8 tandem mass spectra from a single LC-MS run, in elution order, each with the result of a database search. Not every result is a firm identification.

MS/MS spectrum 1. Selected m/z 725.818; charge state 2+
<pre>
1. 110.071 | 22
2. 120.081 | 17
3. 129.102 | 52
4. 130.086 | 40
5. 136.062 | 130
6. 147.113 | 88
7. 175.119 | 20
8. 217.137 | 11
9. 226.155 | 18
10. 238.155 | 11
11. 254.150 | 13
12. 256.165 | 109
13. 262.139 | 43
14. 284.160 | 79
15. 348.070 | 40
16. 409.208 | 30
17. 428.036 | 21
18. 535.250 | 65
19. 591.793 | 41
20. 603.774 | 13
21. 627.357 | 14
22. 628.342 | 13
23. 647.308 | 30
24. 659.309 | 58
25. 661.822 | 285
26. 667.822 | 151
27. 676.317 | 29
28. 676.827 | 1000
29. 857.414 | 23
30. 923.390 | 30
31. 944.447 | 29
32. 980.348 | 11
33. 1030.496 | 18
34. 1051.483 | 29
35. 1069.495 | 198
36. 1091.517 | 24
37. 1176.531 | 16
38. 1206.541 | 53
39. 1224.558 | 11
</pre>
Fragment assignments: y1 at 147.113, y2 at 262.139, y3 at 409.208, y6 at 857.414, y8 at 1069.495, y8++ at 535.250, y9++ at 591.793, y1-H2O at 129.102, y1-NH3 at 130.086, y8-H2O at 1051.483, b3-H3PO4 at 284.160, b8-H3PO4 at 944.447, b9-H3PO4 at 1091.517, b10-H3PO4 at 1206.541, b10-H3PO4++ at 603.774, prec-H3PO4++ at 676.827, Imm-F at 120.081
Putative peptide: S(ph)TIPDRYEFDK [0.60]; or ST(ph)IPDRYEFDK [0.35]

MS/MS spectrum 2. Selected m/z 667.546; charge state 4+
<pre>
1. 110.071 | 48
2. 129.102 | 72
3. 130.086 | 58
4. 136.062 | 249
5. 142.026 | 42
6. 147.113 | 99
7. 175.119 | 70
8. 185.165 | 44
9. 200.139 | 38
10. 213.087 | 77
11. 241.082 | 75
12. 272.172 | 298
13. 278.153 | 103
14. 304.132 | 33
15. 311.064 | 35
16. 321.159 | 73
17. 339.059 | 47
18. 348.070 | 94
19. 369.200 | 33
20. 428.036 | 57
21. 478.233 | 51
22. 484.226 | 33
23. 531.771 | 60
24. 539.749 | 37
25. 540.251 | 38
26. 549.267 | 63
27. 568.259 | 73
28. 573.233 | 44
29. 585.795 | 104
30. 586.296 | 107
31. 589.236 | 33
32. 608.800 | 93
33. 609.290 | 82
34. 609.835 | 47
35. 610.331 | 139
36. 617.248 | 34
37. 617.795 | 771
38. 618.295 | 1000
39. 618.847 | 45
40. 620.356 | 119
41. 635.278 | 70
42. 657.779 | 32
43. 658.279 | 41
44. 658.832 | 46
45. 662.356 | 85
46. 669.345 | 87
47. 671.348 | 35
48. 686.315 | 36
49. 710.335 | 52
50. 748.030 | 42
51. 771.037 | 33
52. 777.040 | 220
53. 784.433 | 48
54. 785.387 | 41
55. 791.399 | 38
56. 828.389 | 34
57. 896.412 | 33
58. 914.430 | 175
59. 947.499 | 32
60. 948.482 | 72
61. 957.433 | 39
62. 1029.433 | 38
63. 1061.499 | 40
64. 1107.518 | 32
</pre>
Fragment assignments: y1 at 175.119, y3 at 369.200, y4 at 484.226, y7 at 785.387, y8 at 914.430, y9 at 1061.499, y16++ at 896.412, y19+++ at 710.335, y20+++ at 748.030, y21+++ at 777.040, b2 at 339.059, b2-H3PO4 at 241.082, b15-H3PO4++ at 828.389, a2 at 311.064, Imm-H at 110.071
Putative peptide: (ac)-S(ph)ESLSIHHDVGGHQFETTVDGHR [0.70]; or (ac)-SESLS(ph)IHHDVGGHQFETTVDGHR [0.15]; or (ac)-SES(ph)LSIHHDVGGHQFETTVDGHR [0.05]

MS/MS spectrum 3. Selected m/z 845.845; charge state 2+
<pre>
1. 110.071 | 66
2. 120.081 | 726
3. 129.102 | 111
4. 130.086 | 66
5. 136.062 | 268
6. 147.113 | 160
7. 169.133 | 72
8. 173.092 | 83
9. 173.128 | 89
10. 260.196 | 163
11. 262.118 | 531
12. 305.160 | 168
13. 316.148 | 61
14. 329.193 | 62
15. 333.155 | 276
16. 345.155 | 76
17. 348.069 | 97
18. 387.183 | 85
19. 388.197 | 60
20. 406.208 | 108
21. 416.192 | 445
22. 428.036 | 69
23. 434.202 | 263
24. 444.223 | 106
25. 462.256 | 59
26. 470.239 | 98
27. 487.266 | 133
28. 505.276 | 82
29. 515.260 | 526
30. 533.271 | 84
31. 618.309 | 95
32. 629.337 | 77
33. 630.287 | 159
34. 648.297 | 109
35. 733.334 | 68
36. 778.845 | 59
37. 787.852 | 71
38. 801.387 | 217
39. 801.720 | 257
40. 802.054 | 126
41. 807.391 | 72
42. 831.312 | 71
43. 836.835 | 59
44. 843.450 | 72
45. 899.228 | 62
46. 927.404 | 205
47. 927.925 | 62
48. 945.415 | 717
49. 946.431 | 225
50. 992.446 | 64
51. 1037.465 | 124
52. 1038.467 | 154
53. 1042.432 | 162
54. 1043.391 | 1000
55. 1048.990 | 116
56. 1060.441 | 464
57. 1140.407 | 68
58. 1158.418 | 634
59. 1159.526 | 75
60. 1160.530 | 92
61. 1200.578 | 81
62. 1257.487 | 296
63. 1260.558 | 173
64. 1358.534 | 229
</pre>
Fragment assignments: y1 at 147.113, y2 at 260.196, y4 at 462.256, y7 at 831.312, y9 at 1043.391, y10 at 1158.418, y11 at 1257.487, y12 at 1358.534, b3 at 262.118, b4 at 333.155, b5 at 434.202, b6 at 533.271, b7 at 648.297, y1-H2O at 129.102, y1-NH3 at 130.086, y6-H3PO4 at 618.309, y7-H3PO4 at 733.334, y9-H3PO4 at 945.415, y10-H3PO4 at 1060.441, y10-H2O at 1140.407, y12-H3PO4 at 1260.558, b5-H2O at 416.192, b6-H2O at 515.260, b7-H2O at 630.287, a4 at 305.160, a5 at 406.208, a6 at 505.276, prec-H2O++ at 836.835, int(AT) at 173.092, int(TVD) at 316.148, Imm-F at 120.081
Putative peptide: GGFATVDPDDSS(ph)SDIK [0.55]; or GGFATVDPDDS(ph)SSDIK [0.40]

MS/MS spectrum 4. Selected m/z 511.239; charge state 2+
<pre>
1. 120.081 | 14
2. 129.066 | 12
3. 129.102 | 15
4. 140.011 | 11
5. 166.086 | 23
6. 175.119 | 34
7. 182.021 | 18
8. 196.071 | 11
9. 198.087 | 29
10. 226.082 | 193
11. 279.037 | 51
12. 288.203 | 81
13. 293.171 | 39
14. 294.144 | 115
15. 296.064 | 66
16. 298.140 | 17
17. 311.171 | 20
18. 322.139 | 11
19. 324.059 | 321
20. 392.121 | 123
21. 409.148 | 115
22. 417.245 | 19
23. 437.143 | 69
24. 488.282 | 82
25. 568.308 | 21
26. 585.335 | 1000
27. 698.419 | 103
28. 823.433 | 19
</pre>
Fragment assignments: y1 at 175.119, y2 at 288.203, y3 at 417.245, y4 at 488.282, y5 at 585.335, y5++ at 293.171, y6 at 698.419, b2 at 324.059, b3 at 437.143, y5-NH3 at 568.308, b2-H3PO4 at 226.082, a1 at 182.021, a2 at 296.064, a3 at 409.148, int(PAE) at 298.140
Putative peptide: (ac)-S(ph)NIPAELR [0.95]

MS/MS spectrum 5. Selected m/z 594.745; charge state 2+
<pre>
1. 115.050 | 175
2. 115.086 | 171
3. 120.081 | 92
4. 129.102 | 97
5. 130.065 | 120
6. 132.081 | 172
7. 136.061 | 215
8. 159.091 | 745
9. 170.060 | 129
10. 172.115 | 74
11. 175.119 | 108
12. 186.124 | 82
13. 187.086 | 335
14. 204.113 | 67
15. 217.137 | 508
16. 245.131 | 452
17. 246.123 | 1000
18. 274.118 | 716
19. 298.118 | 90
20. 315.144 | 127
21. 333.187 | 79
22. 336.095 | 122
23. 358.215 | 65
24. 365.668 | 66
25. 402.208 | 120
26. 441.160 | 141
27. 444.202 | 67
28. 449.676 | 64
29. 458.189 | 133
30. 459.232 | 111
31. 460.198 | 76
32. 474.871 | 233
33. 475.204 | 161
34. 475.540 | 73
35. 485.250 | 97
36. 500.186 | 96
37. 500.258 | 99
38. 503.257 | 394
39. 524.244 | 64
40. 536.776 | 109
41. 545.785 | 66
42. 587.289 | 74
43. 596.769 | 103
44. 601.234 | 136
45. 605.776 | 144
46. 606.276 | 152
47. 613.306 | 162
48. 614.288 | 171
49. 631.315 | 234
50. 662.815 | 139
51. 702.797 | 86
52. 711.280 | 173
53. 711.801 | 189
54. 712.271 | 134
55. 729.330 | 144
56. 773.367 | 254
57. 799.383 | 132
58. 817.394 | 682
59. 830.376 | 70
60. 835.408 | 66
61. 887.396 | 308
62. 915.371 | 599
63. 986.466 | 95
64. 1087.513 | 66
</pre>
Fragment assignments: y1 at 175.119, y3 at 333.187, y4 at 500.186, y5 at 601.234, y7 at 915.371, y7++ at 458.189, b2 at 274.118, b3 at 460.198, y4-H3PO4 at 402.208, y5-H3PO4 at 503.257, y6-H3PO4 at 631.315, y6-H2O at 711.280, y6-NH3 at 712.271, y7-H3PO4 at 817.394, y7-NH3++ at 449.676, a2 at 246.123, int(WQ) at 315.144, Imm-W at 159.091
Putative peptide: SWWQTS(ph)TGR [0.90]

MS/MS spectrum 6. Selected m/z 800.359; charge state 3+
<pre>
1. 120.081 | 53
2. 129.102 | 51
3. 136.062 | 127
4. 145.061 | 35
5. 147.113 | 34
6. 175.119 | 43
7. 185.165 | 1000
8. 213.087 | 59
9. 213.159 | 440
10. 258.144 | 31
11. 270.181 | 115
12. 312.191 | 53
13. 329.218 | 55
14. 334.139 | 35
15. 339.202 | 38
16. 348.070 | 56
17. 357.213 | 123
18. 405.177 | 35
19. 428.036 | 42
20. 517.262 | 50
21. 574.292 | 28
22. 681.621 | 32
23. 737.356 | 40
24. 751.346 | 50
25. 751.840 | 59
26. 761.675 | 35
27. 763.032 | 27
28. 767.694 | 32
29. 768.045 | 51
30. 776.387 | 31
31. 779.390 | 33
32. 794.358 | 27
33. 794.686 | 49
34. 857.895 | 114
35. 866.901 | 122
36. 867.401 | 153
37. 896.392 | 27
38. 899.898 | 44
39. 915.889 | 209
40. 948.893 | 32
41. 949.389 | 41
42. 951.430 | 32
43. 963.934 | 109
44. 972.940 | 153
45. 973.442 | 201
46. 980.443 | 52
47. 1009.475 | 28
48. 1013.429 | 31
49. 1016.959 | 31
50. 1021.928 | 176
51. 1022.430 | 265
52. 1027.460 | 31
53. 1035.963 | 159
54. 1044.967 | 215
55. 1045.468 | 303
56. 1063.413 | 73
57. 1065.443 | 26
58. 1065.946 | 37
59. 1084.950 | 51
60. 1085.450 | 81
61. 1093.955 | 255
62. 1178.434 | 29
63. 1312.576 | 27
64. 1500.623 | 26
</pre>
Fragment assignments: y1 at 147.113, y11 at 1063.413, y12 at 1178.434, y18++ at 915.889, y20++ at 1021.928, y21++ at 1065.443, y22++ at 1093.955, b2 at 213.159, b3 at 270.181, b4 at 357.213, y1-H2O at 129.102, y18-H3PO4++ at 866.901, y20-H3PO4++ at 972.940, y22-H3PO4++ at 1044.967, y22-H2O++ at 1084.950, y22-NH3++ at 1085.450, b4-H2O at 339.202, a2 at 185.165, a4 at 329.218, prec-H3PO4+++ at 767.694, prec-H2O+++ at 794.358, prec-NH3+++ at 794.686, int(GS) at 145.061, int(PD) at 213.087, int(IGS) at 258.144, y18-H3PO4++ isotope at 867.401, y20-H3PO4++ isotope at 973.442, y20++ isotope at 1022.430, y22-H3PO4++ isotope at 1045.468, y21++ isotope at 1065.946
Putative peptide: VIGSPDPYAAHIDGMGGATS(ph)STSK [0.20]; or VIGSPDPYAAHIDGMGGATSS(ph)TSK [0.20]; or VIGSPDPYAAHIDGMGGAT(ph)SSTSK [0.20]; or VIGSPDPYAAHIDGMGGATSST(ph)SK [0.10]

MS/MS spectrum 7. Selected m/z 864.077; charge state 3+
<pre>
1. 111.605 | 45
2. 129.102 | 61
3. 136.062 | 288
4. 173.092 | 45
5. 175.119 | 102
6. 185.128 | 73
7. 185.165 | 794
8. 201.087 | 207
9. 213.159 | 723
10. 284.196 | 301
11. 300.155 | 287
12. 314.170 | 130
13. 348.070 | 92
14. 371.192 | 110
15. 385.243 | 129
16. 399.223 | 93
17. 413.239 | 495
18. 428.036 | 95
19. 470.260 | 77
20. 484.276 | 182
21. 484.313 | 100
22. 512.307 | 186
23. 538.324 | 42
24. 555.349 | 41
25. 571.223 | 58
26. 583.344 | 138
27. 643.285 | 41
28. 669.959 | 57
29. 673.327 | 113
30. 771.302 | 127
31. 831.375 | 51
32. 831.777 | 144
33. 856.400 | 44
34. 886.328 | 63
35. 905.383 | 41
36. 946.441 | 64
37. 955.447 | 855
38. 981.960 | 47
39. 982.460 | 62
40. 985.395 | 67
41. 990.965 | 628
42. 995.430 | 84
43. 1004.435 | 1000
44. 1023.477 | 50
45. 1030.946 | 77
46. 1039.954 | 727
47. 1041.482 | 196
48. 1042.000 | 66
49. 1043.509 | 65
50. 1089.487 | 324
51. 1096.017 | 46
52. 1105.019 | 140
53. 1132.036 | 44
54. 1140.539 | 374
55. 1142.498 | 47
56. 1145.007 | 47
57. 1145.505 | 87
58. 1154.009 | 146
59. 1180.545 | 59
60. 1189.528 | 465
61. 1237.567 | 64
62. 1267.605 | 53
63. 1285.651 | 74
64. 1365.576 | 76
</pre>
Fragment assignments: y1 at 175.119, y4 at 571.223, y6 at 771.302, y7 at 886.328, y8 at 985.395, y12 at 1365.576, y16++ at 905.383, y18++ at 1004.435, y19++ at 1039.954, y20++ at 1089.487, y21++ at 1154.009, y22++ at 1189.528, b2 at 213.159, b3 at 284.196, b4 at 413.239, b5 at 512.307, b6 at 583.344, y6-H3PO4 at 673.327, y10-H3PO4 at 1043.509, y12-H3PO4 at 1267.605, y16-H3PO4++ at 856.400, y18-H3PO4++ at 955.447, y18-H2O++ at 995.430, y19-H3PO4++ at 990.965, y19-H2O++ at 1030.946, y21-H3PO4++ at 1105.019, y21-H2O++ at 1145.007, y21-NH3++ at 1145.505, y22-H3PO4++ at 1140.539, y23-NH3++ at 1237.567, a2 at 185.165, a4 at 385.243, a5 at 484.313, a6 at 555.349, int(AE-CO) at 173.092, int(LA) at 185.128, int(AE) at 201.087, int(AEV) at 300.155, int(LAE) at 314.170, int(AEVA) at 371.192
Putative peptide: VLAEVAPTSEEVSHGVVDAET(ph)QSR [0.60]; or VLAEVAPTSEEVSHGVVDAETQS(ph)R [0.35]

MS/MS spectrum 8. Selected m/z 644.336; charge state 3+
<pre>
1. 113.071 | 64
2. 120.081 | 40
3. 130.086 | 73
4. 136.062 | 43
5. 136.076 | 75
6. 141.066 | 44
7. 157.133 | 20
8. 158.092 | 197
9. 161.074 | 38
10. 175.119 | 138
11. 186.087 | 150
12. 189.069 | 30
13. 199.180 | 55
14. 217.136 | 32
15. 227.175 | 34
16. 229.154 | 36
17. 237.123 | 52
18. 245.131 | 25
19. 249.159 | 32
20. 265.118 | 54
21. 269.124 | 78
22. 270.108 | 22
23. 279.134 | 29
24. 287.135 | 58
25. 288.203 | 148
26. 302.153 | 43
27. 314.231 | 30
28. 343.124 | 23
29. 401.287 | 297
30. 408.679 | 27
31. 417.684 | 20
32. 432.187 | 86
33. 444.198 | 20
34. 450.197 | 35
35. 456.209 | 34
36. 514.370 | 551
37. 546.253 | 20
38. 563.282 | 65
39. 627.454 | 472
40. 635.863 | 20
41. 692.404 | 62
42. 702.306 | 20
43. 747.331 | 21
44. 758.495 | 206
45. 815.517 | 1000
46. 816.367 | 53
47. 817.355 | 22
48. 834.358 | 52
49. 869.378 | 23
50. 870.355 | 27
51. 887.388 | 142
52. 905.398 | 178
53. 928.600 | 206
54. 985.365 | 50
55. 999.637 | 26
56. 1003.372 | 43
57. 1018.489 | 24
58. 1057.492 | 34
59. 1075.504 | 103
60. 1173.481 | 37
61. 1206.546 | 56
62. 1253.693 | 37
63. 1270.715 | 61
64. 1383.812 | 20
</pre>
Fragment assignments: y1 at 175.119, y2 at 288.203, y3 at 401.287, y4 at 514.370, y5 at 627.454, y5++ at 314.231, y6 at 758.495, y7 at 815.517, y8 at 928.600, y9 at 999.637, b2 at 186.087, b3 at 287.135, b4 at 450.197, b5 at 563.282, b9 at 1003.372, b11 at 1173.481, y12-H3PO4 at 1270.715, y12-H3PO4++ at 635.863, y13-H3PO4 at 1383.812, y13-H3PO4++ at 692.404, b3-H2O at 269.124, b3-NH3 at 270.108, b4-H2O at 432.187, b5-NH3 at 546.253, b7-H3PO4 at 747.331, b8-H3PO4 at 834.358, b9-H3PO4 at 905.398, b9-H2O at 985.365, b10-H3PO4 at 1018.489, b11-H3PO4 at 1075.504, b12-H3PO4 at 1206.546, a2 at 158.092, int(GM-CO) at 161.074, int(GM) at 189.069, int(LL-CO) at 199.180, int(ML-CO) at 217.136, int(LL) at 227.175, int(TY-CO) at 237.123, int(ML) at 245.131, int(TY) at 265.118, int(LGM) at 302.153, Imm-Y at 136.076
Putative peptide: NATYLDS(ph)SALGMLLLLR [0.85]

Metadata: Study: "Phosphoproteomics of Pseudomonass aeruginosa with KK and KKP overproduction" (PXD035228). Source species: Pseudomonas aeruginosa PAO1. LB cultures with L-arabinose induction; urea lysis, trypsin digestion, reduction/alkylation, phosphopeptide enrichment; nano-LC (EASY-nLC 1000, 15 cm C18) with data-dependent MS/MS on Q Exactive Plus/HF; MaxQuant search. Sample conditions: strain: PAO1; genotype: overexpression of pfkA-pfkB-pfpC (KKP) from pHERD20T; treatment: L-arabinose induction; medium: LB with ampicillin. Proteins were proteolysed with trypsin. Instrument used: Q Exactive HF. Fragmentation used: HCD.